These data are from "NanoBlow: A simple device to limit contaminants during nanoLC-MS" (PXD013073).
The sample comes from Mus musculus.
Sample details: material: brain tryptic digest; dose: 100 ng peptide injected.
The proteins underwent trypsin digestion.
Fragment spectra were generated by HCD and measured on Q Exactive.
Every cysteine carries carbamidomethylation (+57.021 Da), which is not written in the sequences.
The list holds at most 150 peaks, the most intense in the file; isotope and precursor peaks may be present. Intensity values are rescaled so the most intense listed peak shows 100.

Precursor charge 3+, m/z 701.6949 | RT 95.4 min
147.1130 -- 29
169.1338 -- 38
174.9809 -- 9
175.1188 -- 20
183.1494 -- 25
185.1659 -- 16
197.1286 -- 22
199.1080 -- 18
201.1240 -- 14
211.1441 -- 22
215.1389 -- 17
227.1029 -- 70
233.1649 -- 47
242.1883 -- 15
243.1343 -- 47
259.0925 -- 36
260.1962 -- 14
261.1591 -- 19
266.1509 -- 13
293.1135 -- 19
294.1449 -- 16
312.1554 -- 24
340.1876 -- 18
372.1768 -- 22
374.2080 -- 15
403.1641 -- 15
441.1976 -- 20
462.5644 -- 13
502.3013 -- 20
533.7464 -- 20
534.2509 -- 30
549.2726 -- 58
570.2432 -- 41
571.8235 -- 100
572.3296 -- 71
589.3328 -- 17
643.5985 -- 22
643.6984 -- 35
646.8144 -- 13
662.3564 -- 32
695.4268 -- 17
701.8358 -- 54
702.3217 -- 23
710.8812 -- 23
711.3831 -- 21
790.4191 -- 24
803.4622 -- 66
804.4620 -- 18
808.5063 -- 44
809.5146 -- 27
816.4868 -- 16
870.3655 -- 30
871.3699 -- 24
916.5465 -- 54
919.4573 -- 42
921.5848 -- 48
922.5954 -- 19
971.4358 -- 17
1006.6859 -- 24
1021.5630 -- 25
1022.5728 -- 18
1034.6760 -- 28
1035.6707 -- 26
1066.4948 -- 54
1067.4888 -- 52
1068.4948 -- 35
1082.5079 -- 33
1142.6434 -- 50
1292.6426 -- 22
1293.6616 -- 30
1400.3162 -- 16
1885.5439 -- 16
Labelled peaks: 147.1130 (y1) | 242.1883 (y2-H2O) | 260.1962 (y2) | 294.1449 (b3-H2O) | 312.1554 (b3) | 372.1768 (LEE internal) | 374.2080 (PIY internal) | 403.1641 (ICE internal) | 441.1976 (b4) | 502.3013 (KPIY internal) | 549.2726 (y4) | 570.2432 (b5) | 662.3564 (y5) | 710.8812 (y11²⁺) | 711.3831 (y11²⁺ 13C) | 790.4191 (y6) | 919.4573 (y7) | 1021.5630 (b9) | 1022.5728 (b9 13C) | 1082.5079 (y8) | 1292.6426 (y10)
Likeliest peptide: (-17.03)-QSLEELKPIYEQICEIK, confident
Modifications: cyclisation to pyroglutamate on the N-terminus
Formula: C94H151N21O31S
Error: +1.1 ppm
Backbone bonds with an ion: 12 of 16
Protein: GTP-binding protein Di-Ras2 (Diras2, Q5PR73)
Species: Mus musculus
Observed mass: 2102.063 Da
Residues the ladder does not order: Q1-L3, P8-I9, C14-E15